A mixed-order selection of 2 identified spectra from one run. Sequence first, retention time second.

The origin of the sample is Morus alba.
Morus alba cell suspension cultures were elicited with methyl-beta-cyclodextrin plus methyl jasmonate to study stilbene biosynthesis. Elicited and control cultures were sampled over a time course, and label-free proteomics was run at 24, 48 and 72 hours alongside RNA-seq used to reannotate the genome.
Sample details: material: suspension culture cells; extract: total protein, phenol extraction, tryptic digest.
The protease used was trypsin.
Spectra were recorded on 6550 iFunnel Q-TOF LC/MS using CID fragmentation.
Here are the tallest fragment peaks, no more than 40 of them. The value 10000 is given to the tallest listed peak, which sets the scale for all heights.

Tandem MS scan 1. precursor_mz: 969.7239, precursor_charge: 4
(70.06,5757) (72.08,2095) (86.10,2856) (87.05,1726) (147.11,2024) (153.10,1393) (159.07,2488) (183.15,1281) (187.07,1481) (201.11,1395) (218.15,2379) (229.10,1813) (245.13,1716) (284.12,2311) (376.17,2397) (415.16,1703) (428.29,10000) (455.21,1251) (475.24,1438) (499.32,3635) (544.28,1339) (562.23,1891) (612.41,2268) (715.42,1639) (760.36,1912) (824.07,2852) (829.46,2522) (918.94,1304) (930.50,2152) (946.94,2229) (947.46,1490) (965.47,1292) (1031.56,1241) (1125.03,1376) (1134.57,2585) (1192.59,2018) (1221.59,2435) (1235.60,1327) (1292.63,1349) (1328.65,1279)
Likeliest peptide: DAPMFVVGVNEHEYKPELDIVSNASCTTNCLAPLAK (prob. 0.99)
Assigned peaks:
ion	m/z
immonium P	70.06
immonium V	72.08
immonium L/I	86.10
immonium N	87.05
y1	147.11
a2	159.07
b2	187.07
internal-PM-CO	201.11
y2	218.15
internal-PM	229.10
b3	284.12
internal-PMF	376.17
b4	415.16
y4	428.29
internal-PELD	455.21
internal-PMFV	475.24
y5	499.32
b5	562.23
y6	612.41
y7	715.42
b7	760.36
b22+++	824.07
y8	829.46
y9	930.50
parent-NH3++++	965.47
y10	1031.56
y11	1134.57
y12	1221.59
b22++	1235.60
y13	1292.63
tR = 88.8 min

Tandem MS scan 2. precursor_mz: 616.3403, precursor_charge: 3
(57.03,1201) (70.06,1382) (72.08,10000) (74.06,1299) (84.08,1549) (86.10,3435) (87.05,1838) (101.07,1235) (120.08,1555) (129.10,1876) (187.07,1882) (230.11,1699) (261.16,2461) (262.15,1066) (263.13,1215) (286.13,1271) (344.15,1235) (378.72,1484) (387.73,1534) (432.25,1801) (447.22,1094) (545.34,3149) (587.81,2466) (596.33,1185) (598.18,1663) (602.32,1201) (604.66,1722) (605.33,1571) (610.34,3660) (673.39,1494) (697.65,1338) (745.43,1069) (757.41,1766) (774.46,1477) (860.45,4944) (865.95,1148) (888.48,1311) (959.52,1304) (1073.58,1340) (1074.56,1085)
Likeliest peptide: KGDLFLADVNTQLK(carb)NK (prob. 0.90)
Assigned peaks:
ion	m/z
immonium V	72.08
y1++	74.06
immonium L/I	86.10
immonium N	87.05
immonium F	120.08
internal-AD	187.07
internal-TQ	230.11
y2	261.16
y6-H2O++	378.72
y6++	387.73
y3	432.25
y4	545.34
b11++	587.81
parent-H2O+++	610.34
y5	673.39
b7	745.43
y6-NH3	757.41
y6	774.46
b8	860.45
y7	888.48
b9	959.52
b10	1073.58
tR = 59.8 min